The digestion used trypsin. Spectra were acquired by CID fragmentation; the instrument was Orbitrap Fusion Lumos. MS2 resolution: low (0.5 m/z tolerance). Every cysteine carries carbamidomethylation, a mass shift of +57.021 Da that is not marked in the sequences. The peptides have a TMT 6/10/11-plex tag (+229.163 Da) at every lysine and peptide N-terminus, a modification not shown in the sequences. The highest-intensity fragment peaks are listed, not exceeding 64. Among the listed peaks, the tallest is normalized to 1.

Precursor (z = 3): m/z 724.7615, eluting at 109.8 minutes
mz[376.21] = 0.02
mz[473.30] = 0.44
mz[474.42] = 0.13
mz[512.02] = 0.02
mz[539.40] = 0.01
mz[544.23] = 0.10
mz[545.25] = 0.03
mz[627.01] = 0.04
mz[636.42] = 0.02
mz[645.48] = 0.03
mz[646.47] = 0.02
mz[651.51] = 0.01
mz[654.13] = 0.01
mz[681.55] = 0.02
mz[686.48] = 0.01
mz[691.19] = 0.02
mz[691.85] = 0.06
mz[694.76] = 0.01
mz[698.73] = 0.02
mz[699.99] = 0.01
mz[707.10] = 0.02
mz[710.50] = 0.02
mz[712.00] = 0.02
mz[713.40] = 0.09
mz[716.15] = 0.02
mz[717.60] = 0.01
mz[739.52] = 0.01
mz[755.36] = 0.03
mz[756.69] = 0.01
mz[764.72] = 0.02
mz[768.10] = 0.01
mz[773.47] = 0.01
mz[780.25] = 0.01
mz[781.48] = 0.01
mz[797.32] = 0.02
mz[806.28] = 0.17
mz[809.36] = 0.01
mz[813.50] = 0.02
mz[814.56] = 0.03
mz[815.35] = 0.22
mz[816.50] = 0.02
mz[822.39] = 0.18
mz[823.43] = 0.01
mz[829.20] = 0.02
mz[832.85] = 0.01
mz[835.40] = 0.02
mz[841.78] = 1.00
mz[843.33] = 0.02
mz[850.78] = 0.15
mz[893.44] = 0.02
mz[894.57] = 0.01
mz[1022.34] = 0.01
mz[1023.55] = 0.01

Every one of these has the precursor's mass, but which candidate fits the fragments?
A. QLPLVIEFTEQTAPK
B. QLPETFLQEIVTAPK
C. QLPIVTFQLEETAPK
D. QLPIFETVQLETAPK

Option A, QLPLVIEFTEQTAPK. Count the b and y ions that match: 9 for A, 4 for B, 7 for C and 5 for D.

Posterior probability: 0.99
Peak identities:
376.21	y1
473.30	y2
474.42	y2 isotope
544.23	y3
545.25	y3 isotope
627.01	b9-18^2+
645.48	y4
815.35	b12^2+
841.78	b13-18^2+
850.78	b13^2+